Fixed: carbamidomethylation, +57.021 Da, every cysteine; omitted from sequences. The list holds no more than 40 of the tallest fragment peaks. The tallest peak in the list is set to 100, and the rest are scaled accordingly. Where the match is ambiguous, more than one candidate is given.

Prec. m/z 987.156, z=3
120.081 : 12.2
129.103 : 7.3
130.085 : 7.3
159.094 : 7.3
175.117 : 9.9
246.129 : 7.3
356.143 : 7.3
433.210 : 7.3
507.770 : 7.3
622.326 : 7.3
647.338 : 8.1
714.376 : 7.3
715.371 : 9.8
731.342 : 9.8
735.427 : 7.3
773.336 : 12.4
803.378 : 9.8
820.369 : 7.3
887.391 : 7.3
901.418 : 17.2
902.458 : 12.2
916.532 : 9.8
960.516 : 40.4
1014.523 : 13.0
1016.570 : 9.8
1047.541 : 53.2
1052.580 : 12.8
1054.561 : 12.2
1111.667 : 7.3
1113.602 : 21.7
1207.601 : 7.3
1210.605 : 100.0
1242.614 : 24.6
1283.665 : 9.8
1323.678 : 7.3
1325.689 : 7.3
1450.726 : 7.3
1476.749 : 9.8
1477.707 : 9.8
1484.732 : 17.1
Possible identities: {"KPNEDFAVLVEFSCIYSPEEFLAVR": "90%"}
Modifications: only the fixed ones
Intensity explained: 57%
Bonds covered: 10 of 24
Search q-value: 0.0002
Taxon: Cucumis melo
Measured neutral mass: 2958.446 Da
Residues whose order the peaks leave open: K1-F6, A7-L9, F12-S13, P18-V24
Annotated peaks:
120.081 : 12.2 <immonium F>
129.103 : 7.3 <?>
130.085 : 7.3 <?>
159.094 : 7.3 <?>
175.117 : 9.9 <y1>
246.129 : 7.3 <?>
356.143 : 7.3 <int. PEE>
433.210 : 7.3 <int. DFAV>
507.770 : 7.3 <b9++>
622.326 : 7.3 <?>
647.338 : 8.1 <?>
714.376 : 7.3 <?>
715.371 : 9.8 <?>
731.342 : 9.8 <b6>
735.427 : 7.3 <?>
773.336 : 12.4 <?>
803.378 : 9.8 <?>
820.369 : 7.3 <?>
887.391 : 7.3 <?>
901.418 : 17.2 <?>
902.458 : 12.2 <?>
916.532 : 9.8 <?>
960.516 : 40.4 <y8>
1014.523 : 13.0 <b9>
1016.570 : 9.8 <?>
1047.541 : 53.2 <y9>
1052.580 : 12.8 <?>
1054.561 : 12.2 <?>
1111.667 : 7.3 <?>
1113.602 : 21.7 <b10>
1207.601 : 7.3 <?>
1210.605 : 100.0 <y10>
1242.614 : 24.6 <b11>
1283.665 : 9.8 <?>
1323.678 : 7.3 <y11>
1325.689 : 7.3 <?>
1450.726 : 7.3 <?>
1476.749 : 9.8 <b13>
1477.707 : 9.8 <?>
1484.732 : 17.1 <?>

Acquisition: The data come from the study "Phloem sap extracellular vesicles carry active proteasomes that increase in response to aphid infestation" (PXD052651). The biological material was derived from Cucumis melo var. momordica. The sample: material: phloem sap extracellular vesicles. The digestion used trypsin. The instrument was TripleTOF 5600.